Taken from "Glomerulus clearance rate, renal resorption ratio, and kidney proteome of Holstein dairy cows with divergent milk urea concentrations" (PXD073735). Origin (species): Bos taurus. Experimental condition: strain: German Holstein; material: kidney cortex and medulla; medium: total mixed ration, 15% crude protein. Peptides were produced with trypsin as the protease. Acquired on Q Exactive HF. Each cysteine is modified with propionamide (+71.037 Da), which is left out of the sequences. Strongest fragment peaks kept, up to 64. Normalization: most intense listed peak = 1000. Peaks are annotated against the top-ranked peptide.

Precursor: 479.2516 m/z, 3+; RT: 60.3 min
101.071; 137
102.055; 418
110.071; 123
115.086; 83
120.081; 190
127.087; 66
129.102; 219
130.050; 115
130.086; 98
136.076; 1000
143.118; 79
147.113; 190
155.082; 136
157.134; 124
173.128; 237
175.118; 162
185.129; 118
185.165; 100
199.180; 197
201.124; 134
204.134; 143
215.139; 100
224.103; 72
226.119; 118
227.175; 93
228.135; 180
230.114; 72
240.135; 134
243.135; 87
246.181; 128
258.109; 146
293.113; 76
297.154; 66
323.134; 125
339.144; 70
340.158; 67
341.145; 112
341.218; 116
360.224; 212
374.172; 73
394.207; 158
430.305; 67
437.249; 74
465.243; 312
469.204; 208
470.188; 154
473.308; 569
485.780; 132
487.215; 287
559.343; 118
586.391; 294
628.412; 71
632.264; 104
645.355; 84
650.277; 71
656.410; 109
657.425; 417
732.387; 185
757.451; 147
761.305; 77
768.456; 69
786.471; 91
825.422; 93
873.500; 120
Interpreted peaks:
136.076  Imm-Y
473.308  y4
102.055  Imm-E
657.425  y6
586.391  y5
487.215  b4
129.102  y1-H2O
360.224  y3
469.204  b4-H2O
199.180  int LL-CO
147.113  y1
228.135  int LN
470.188  b4-NH3
258.109  int QE
101.071  a1
246.181  y2
157.134  int AL-CO
185.129  int AL
341.218  int LLN
341.145  b3-NH3
632.264  b5-H2O
130.086  y1-NH3
227.175  int LL
786.471  y7
761.305  b6-H2O
293.113  int EY
230.114  b2
650.277  b5
768.456  y7-H2O
340.158  b3-H2O
Ranked matches:
1. QTQEYEALLNVK (prob. 99%)
Modifications: none
Molecular formula: C63H102N16O22
Mass error: -1.7 ppm
Cleavages seen: 9 of 11
Organism: Bos taurus
Neutral mass: 1434.733 Da
Order not shown by the fragments: Q1-T2, Q3-E4